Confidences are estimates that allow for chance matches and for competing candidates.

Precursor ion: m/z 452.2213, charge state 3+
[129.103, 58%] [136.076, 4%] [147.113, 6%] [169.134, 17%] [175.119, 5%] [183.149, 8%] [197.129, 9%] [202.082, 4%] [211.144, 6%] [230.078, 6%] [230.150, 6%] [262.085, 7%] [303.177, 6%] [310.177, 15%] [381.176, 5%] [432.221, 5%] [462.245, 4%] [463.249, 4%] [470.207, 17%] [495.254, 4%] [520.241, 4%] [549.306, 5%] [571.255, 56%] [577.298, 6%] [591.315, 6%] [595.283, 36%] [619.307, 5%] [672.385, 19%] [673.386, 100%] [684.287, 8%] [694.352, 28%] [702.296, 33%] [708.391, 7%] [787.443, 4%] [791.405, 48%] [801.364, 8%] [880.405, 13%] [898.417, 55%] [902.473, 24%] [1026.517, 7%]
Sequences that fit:
1. NDVKPVMTC(cam)YK [firm, 99%]
Error: -0.0 ppm
Bond coverage: 9 of 10
Measured neutral mass: 1353.642 Da
Marked peaks: 129.103 -> y1-H2O, 136.076 -> imm(Y), 147.113 -> y1, 202.082 -> a2, 230.078 -> b2, 310.177 -> y2, 470.207 -> y3, 571.255 -> y4, 684.287 -> y5-H2O, 702.296 -> y5, 801.364 -> y6, 880.405 -> y7-H2O, 898.417 -> y7, 1026.517 -> y8

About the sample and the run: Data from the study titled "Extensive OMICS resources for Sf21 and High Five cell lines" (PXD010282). Organisms in this study: Spodoptera frugiperda and Trichoplusia ni. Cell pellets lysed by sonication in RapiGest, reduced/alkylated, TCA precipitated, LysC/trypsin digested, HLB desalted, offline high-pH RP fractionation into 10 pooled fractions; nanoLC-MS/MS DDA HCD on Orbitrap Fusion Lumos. Conditions of this sample: strain: High Five; material: cells; extract: tryptic peptides, high pH reversed-phase prefractionated; method: MaxQuant Andromeda peak list, HCD FTMS. Protease used: trypsin. These are deconvoluted peaks, so an ion of higher charge, the precursor included, can appear at its 1+ m/z.